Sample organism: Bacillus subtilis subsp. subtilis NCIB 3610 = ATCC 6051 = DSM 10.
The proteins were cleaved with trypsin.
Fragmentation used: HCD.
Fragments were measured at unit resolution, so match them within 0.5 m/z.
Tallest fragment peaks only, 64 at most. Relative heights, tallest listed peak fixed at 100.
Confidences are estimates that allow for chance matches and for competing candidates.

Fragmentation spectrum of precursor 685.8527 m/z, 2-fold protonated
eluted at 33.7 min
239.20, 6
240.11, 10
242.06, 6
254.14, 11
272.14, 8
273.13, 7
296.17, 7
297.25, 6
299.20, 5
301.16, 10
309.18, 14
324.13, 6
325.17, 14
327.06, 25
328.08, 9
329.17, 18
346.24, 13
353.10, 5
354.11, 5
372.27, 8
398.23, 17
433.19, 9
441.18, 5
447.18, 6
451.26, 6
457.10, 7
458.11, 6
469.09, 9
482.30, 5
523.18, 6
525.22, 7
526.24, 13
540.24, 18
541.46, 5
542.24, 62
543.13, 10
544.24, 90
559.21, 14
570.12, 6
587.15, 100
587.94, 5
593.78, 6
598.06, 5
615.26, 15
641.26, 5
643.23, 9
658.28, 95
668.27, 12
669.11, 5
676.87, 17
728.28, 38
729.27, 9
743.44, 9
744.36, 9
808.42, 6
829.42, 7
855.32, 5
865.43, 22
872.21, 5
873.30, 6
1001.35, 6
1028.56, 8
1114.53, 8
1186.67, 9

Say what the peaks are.
254.14,b3-H2O
272.14,b3
325.17,b4-H2O
433.19,y7++
525.22,y5-NH3
542.24,y5
543.13,y5 iso1
593.78,y10++
615.26,a6
643.23,b6
676.87,prec-H2O++
728.28,y6
729.27,y6 iso1
829.42,b7
865.43,y7
1028.56,y8
1186.67,y10

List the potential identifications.
- ALSAYHWPGNVR | 99%

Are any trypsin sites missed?
It has none.